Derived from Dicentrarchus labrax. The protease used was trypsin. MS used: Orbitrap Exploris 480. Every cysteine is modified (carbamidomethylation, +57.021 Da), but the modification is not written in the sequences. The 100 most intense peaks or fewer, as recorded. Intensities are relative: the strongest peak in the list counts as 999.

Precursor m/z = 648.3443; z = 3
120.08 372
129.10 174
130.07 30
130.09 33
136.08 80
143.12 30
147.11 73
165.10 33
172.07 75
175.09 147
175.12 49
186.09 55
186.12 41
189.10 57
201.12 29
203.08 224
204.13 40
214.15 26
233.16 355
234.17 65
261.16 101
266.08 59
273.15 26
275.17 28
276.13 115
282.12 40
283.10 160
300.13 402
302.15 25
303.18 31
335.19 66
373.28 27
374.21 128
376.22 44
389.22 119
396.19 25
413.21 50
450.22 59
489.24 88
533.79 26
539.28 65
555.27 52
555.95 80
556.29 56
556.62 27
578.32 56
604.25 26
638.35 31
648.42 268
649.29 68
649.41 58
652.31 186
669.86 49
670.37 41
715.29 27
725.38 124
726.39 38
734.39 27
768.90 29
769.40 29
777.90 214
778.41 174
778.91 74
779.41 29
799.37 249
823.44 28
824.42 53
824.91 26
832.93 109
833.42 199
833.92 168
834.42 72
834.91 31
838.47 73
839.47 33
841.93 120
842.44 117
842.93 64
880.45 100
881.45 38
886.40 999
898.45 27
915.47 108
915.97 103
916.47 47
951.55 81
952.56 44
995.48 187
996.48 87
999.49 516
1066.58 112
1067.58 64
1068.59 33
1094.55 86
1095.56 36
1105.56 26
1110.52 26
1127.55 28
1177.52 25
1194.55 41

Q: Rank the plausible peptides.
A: LFQSESGKN[+0.9840]LLFKDSTK 0.99

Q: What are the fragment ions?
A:
m/z 147.11: y1+
m/z 335.19: y3+
m/z 450.22: y4+
m/z 578.32: y5+
m/z 725.38: y6+
m/z 838.47: y7+
m/z 951.55: y8+
m/z 1066.58: y9+
m/z 533.79: y9++
m/z 669.86: y12++
m/z 734.39: y13++
m/z 777.90: y14++
m/z 841.93: y15++
m/z 915.47: y16++
m/z 261.16: b2+
m/z 389.22: b3+
m/z 129.10: y1-H2O+
m/z 130.09: y1-NH3+
m/z 768.90: y14-H2O++
m/z 832.93: y15-H2O++
m/z 833.42: y15-NH3++
m/z 233.16: a2+
m/z 273.15: internal SGK
m/z 120.08: imm(F)
m/z 234.17: a2+ 13C
m/z 670.37: y12++ 13C
m/z 726.39: y6+ 13C
m/z 769.40: y14-H2O++ 13C
m/z 778.41: y14++ 13C
m/z 778.91: y14++ 13C2
m/z 779.41: y14++ 13C3
m/z 833.92: y15-NH3++ 13C
m/z 834.42: y15-NH3++ 13C2
m/z 839.47: y7+ 13C
m/z 842.44: y15++ 13C
m/z 842.93: y15++ 13C2
m/z 915.97: y16++ 13C
m/z 916.47: y16++ 13C2
m/z 952.56: y8+ 13C
m/z 1067.58: y9+ 13C
m/z 1068.59: y9+ 13C2

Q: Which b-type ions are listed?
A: b2 and b3.

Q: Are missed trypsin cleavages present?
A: 2, C-terminal to K8 and K13.

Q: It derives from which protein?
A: Serotransferrin (A0A8C4EL87), residues 658 to 674; number of other genes with the same peptide: 6.

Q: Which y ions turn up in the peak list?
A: y1, y3, y4, y5, y6, y7, y8, y9, y12, y13, y14, y15 and y16.